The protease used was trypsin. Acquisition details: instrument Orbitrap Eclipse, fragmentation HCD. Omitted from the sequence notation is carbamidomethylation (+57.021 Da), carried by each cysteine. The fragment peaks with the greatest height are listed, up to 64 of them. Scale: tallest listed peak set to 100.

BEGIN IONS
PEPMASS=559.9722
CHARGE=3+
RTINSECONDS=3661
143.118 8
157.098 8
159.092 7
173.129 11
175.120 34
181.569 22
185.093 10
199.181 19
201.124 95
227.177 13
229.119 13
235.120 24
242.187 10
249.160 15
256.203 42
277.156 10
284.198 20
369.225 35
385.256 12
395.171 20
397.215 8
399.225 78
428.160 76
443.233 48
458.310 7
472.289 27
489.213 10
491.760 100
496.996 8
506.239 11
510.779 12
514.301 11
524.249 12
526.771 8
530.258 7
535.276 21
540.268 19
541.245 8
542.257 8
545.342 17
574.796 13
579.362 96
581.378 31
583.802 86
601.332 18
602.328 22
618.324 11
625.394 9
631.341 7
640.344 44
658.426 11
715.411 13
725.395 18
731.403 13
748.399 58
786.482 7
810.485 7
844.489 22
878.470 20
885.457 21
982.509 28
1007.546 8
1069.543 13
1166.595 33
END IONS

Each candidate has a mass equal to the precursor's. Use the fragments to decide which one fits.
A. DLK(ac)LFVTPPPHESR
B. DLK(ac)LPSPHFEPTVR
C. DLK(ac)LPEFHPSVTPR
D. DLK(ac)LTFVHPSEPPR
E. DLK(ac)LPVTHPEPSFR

Chosen: B (DLK(ac)LPSPHFEPTVR).

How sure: 99%
Matched peaks:
* 491.760 = y8^2+
* 201.124 = a2
* 583.802 = y10^2+
* 399.225 = b3
* 748.399 = y6
* 443.233 = y7^2+
* 640.344 = y11^2+
* 256.203 = int LK(ac)-28
* 175.120 = y1
* 1166.595 = y10
* 982.509 = y8
* 472.289 = y4
* 235.120 = int PH
* 885.457 = y7
* 535.276 = y9^2+
* 284.198 = int LK(ac)
* 601.332 = y5
* 725.395 = y12^2+
* 1069.543 = y9
* 574.796 = y10-18^2+
* 229.119 = b2
* 185.093 = int PS
* 157.098 = int PS-28
* 143.118 = Imm-K(ac)
* 631.341 = y11-18^2+